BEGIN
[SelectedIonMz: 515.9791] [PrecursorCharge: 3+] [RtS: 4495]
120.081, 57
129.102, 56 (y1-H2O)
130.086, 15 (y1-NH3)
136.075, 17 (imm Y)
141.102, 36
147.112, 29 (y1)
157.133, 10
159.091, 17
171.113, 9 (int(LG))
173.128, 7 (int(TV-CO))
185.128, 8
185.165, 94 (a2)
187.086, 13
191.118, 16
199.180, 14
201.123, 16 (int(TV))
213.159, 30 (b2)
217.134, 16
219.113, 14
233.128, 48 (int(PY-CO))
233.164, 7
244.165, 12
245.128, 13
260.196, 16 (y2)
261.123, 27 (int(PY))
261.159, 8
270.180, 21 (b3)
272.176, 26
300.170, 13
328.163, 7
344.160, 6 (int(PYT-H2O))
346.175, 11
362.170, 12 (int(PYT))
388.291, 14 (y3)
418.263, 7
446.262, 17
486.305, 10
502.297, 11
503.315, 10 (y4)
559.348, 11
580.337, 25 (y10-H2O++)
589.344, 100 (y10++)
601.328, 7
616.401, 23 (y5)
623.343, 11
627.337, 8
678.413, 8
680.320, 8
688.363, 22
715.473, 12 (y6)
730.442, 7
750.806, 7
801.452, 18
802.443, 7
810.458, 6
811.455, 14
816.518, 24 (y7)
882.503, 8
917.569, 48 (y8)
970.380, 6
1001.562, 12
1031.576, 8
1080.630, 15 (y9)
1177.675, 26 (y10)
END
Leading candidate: VLGVPYTTVLDKLK (99%)
Formula: C73H124N16O20
Calculated mass: 1544.9178 Da
Explained intensity: 58%
Backbone bonds with an ion: 12 of 13
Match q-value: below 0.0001
Probably mixed in: LWPFTVISDGGKPK (3+, m/z 515.62): y2 244.165, b2 300.170, y5 486.305, y6 601.328, y7 688.363, y10 1001.562

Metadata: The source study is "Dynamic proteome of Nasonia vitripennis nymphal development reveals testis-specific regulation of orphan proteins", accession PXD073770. Sample source (organism): Nasonia vitripennis. Protein cleavage by trypsin. The experiment used Q Exactive HF as its mass spectrometer.